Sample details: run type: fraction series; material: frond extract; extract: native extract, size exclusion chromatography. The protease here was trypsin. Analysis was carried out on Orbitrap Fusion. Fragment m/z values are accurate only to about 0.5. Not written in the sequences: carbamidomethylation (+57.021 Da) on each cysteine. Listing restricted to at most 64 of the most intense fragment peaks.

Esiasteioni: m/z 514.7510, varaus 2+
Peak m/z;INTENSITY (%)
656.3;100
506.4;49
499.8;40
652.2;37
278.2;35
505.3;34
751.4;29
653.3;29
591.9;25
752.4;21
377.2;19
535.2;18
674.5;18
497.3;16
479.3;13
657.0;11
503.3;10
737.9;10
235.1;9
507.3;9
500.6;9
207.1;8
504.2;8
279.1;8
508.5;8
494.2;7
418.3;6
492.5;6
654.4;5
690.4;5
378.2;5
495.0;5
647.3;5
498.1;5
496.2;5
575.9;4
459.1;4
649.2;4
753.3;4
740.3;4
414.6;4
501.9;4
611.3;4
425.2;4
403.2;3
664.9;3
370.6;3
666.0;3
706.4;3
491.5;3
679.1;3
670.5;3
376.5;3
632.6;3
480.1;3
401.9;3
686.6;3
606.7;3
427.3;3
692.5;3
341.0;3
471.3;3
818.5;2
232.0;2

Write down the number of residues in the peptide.
Number of residues: 8.

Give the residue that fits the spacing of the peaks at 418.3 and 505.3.
The observed gap, 87.0, agrees with the residue mass of serine (S), 87.0.

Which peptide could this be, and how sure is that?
{"YNVFSWGR": "99%"}

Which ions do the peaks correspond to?
b2+ 278.2, b3+ 377.2, b3+ isotope 378.2, y3+ 418.3, y4+ 505.3, b5+ 611.3, y5+ 652.2, y6+ 751.4